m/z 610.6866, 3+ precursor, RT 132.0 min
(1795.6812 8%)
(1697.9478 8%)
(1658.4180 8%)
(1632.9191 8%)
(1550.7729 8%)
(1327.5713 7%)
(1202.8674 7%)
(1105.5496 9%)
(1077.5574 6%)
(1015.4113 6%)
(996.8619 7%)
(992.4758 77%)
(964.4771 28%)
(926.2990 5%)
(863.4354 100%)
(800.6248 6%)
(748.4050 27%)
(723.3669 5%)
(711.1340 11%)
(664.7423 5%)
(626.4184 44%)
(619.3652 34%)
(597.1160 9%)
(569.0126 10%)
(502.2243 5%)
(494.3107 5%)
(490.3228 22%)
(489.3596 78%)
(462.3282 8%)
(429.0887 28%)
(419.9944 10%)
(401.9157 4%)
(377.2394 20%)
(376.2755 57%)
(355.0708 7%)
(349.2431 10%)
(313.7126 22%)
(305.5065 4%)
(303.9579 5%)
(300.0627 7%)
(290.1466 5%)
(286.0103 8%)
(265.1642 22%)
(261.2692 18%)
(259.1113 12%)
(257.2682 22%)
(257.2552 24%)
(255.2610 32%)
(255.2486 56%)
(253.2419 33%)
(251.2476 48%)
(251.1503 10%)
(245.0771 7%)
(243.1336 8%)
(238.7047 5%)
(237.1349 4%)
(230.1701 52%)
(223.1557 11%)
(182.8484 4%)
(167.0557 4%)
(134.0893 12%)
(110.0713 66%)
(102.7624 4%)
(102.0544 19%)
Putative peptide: [+229.1629]-FIEEDELVHLK[+229.1629], probability 0.99
Formula: C79[13C]8H138N16[15N]2O24; Mass error: +2.1 ppm; Matched intensity: 58%; Backbone bonds with an ion: 9 of 10; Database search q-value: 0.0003; Protein match: Paraoxonase (A0A3Q2CMT1); Observed mass: 1829.038 Da
What each peak is:
(1795.6812 8%) = ?
(1697.9478 8%) = ?
(1658.4180 8%) = ?
(1632.9191 8%) = ?
(1550.7729 8%) = ?
(1327.5713 7%) = ?
(1202.8674 7%) = ?
(1105.5496 9%) = ?
(1077.5574 6%) = ?
(1015.4113 6%) = ?
(996.8619 7%) = ?
(992.4758 77%) = b6
(964.4771 28%) = a6
(926.2990 5%) = ?
(863.4354 100%) = b5
(800.6248 6%) = ?
(748.4050 27%) = b4
(723.3669 5%) = ?
(711.1340 11%) = ?
(664.7423 5%) = ?
(626.4184 44%) = y3
(619.3652 34%) = b3
(597.1160 9%) = ?
(569.0126 10%) = ?
(502.2243 5%) = ?
(494.3107 5%) = ?
(490.3228 22%) = b2
(489.3596 78%) = y2
(462.3282 8%) = a2
(429.0887 28%) = ?
(419.9944 10%) = ?
(401.9157 4%) = ?
(377.2394 20%) = b1
(376.2755 57%) = y1
(355.0708 7%) = ?
(349.2431 10%) = a1
(313.7126 22%) = y3++
(305.5065 4%) = ?
(303.9579 5%) = ?
(300.0627 7%) = ?
(290.1466 5%) = ?
(286.0103 8%) = ?
(265.1642 22%) = ?
(261.2692 18%) = ?
(259.1113 12%) = ?
(257.2682 22%) = ?
(257.2552 24%) = ?
(255.2610 32%) = ?
(255.2486 56%) = ?
(253.2419 33%) = ?
(251.2476 48%) = ?
(251.1503 10%) = internal HL
(245.0771 7%) = internal ED
(243.1336 8%) = internal IE
(238.7047 5%) = ?
(237.1349 4%) = internal VH
(230.1701 52%) = cleaved tag
(223.1557 11%) = internal HL-CO
(182.8484 4%) = ?
(167.0557 4%) = ?
(134.0893 12%) = ?
(110.0713 66%) = imm(H)
(102.7624 4%) = ?
(102.0544 19%) = imm(E)

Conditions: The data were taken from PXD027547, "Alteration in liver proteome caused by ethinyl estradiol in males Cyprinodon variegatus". Organism: Cyprinodon variegatus. Liver proteins extracted in urea/thiourea/CHAPS by sonication, acetone precipitated, trypsin digested, TMT10-plex labelled, pooled, high-pH reversed-phase fractionated into 8 fractions; nanoLC (EASY-nLC) ESI-MS/MS on LTQ Orbitrap Elite. Recorded for this sample: run type: fraction series; material: liver; sex: male; TMT mix: 5 ethinyl estradiol 100 ng/L pools and 5 solvent control (DMSO) pools; time: 7 days exposure. The digest was prepared with trypsin. Spectra from LTQ Orbitrap Elite.